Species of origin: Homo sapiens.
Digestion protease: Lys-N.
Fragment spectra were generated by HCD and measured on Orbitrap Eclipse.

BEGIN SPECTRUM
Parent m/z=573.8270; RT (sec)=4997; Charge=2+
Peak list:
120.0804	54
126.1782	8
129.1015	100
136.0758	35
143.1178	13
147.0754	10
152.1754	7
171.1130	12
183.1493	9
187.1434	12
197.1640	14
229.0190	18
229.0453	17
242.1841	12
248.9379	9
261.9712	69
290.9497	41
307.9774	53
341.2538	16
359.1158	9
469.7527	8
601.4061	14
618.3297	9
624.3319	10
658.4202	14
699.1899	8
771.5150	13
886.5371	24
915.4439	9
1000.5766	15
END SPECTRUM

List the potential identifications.
1. KLVFLGLDNAG | confident, 99%

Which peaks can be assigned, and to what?
mz,ion
120.0804,immonium F
147.0754,y2
242.1841,b2
341.2538,b3
359.1158,y4-NH3
601.4061,b5
658.4202,b6
771.5150,b7
886.5371,b8
1000.5766,b9

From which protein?
Small COPII coat GTPase SAR1A (SAR1A, Q9NR31), residues 27 to 37 (not unique: other genes encoding it, 1).